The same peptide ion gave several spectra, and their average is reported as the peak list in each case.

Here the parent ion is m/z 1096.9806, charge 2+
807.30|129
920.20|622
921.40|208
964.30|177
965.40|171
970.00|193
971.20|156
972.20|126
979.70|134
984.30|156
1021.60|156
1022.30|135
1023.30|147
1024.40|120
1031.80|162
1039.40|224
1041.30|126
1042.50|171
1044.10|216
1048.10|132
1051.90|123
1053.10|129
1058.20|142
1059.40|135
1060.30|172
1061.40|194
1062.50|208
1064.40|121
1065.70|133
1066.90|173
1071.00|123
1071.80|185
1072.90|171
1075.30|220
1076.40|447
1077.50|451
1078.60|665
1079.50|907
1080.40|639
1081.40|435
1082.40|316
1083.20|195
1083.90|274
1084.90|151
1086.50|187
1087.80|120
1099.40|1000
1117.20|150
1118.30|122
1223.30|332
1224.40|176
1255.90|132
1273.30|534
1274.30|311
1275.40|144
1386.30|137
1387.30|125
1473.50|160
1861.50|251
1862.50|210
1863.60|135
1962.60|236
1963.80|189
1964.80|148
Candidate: STEEC[+57.0215]LSYFGVSETTGLTPD - 90%
Chemical formula: C93H141N21O38S
Calculated monoisotopic mass: 2191.9467 Da
Bond coverage: 7 of 19
Protein match: Sarcoplasmic/endoplasmic reticulum calcium ATPase 1 (Atp2a1, Q64578)
Residues: 8-27
Order taken from the database: S1-L6, G10-V11, S12-L17, P19-D20
Explained peaks: y9 = 920.20, y11 = 1076.40, p-H2O(2+) = 1087.80, b9 = 1117.20, b9 M+1 = 1118.30, y12 = 1223.30, y12 M+1 = 1224.40, b11 = 1273.30, b11 M+1 = 1274.30, y13 = 1386.30, y13 M+1 = 1387.30, y14 = 1473.50, b17 = 1861.50, b17 M+1 = 1862.50, b18 = 1962.60

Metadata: The origin of the sample is Rattus norvegicus. Fragmentation | CID. Expect fragment mass errors of up to 0.5 m/z.